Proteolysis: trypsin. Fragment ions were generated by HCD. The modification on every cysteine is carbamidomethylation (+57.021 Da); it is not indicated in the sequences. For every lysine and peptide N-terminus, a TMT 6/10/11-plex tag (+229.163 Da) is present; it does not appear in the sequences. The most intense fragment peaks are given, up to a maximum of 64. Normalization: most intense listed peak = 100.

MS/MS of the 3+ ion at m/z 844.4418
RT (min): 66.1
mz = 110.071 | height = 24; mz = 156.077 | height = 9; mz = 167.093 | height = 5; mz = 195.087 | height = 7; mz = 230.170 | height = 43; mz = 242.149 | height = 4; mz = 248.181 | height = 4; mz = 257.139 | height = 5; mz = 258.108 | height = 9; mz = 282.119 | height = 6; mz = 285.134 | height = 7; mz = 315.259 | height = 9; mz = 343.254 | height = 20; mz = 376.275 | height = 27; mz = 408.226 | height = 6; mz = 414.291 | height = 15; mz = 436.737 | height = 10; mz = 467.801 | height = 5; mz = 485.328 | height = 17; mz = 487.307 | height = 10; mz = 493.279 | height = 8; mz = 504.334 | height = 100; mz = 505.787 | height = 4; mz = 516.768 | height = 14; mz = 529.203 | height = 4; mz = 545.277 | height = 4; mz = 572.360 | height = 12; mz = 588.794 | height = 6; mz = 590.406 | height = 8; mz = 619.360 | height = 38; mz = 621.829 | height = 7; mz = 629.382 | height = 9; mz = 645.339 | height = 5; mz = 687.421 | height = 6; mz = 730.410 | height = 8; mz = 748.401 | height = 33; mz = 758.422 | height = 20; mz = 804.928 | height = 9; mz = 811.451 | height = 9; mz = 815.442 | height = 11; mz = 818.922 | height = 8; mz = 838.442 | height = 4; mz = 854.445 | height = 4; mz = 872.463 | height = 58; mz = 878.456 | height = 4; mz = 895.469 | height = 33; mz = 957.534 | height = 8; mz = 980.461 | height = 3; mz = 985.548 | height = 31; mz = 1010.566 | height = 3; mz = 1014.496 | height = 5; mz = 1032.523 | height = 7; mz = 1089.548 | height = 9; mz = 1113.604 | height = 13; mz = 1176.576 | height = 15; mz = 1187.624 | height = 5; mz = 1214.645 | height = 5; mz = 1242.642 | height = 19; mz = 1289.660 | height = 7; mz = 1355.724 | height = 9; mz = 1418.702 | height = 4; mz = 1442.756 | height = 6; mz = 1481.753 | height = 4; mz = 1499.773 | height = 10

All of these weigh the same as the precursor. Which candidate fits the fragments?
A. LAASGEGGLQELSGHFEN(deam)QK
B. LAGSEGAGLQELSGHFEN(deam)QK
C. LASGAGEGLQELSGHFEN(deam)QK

It is A, LAASGEGGLQELSGHFEN(deam)QK. b and y ions with a match: 30 for A, 26 for B and 27 for C.

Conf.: confident, 99%
Assigned peaks: 376.275 is y1, 504.334 is y2, 619.360 is y3, 748.401 is y4, 895.469 is y5, 1032.523 is y6, 516.768 is y6²⁺, 1089.548 is y7, 545.277 is y7²⁺, 1176.576 is y8, 588.794 is y8²⁺, 1289.660 is y9, 645.339 is y9²⁺, 1418.702 is y10, 343.254 is b1, 414.291 is b2, 485.328 is b3, 572.360 is b4, 629.382 is b5, 758.422 is b6, 815.442 is b7, 872.463 is b8, 985.548 is b9, 1113.604 is b10, 1242.642 is b11, 1355.724 is b12, 1442.756 is b13, 1499.773 is b14, 818.922 is b15²⁺, 1014.496 is b18²⁺, 487.307 is y2-NH3, 878.456 is y5-NH3, 854.445 is b8-H2O, 1481.753 is b14-H2O, 315.259 is a1, 1214.645 is a11, 838.442 is prec-H2O³⁺, 167.093 is int. GH-CO, 195.087 is int. GH, 242.149 is int. LQ, 257.139 is int. HF-CO, 258.108 is int. QE, 282.119 is int. SGH, 285.134 is int. HF, 529.203 is int. HFEN(deam), 110.071 is imm. H, 230.170 is cleaved tag